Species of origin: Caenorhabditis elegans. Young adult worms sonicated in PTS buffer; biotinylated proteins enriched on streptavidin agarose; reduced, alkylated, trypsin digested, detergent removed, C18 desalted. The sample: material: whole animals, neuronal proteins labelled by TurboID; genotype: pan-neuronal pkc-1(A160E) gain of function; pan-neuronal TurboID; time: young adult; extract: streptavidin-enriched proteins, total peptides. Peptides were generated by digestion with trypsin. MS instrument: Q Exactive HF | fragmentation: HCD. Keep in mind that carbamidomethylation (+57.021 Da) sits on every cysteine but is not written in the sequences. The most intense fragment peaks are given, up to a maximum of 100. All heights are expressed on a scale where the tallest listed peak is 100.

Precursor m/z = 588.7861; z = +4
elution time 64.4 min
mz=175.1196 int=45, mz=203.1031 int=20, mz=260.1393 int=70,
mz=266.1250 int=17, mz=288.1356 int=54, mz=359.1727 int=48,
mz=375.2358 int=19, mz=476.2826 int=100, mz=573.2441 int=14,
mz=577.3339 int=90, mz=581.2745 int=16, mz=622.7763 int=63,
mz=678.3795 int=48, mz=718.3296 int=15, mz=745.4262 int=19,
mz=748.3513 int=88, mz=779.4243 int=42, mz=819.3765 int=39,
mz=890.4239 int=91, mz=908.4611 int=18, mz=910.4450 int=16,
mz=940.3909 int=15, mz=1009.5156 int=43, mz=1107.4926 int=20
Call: VSHQEHPYEHVTETTTTVTR (prob. 99%)
Modified residues: none
Molecular formula: C100H154N30O36
Monoisotopic mass: 2351.1142 Da
Precursor error: +0.5 ppm
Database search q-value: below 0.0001
From protein: AO13 ankyrin (unc-44, Q17343)
Location: 2301-2320
Order not fixed by the main ion series: V1-E5, P7-E9, V18-T19
Matched peaks: 175.1196 [y1], 203.1031 [int. TT], 266.1250 [int. HQ], 375.2358 [y3], 476.2826 [y4], 577.3339 [y5], 581.2745 [b5], 622.7763 [b10++], 678.3795 [y6], 718.3296 [b6], 779.4243 [y7], 908.4611 [y8], 1009.5156 [y9], 1107.4926 [b9]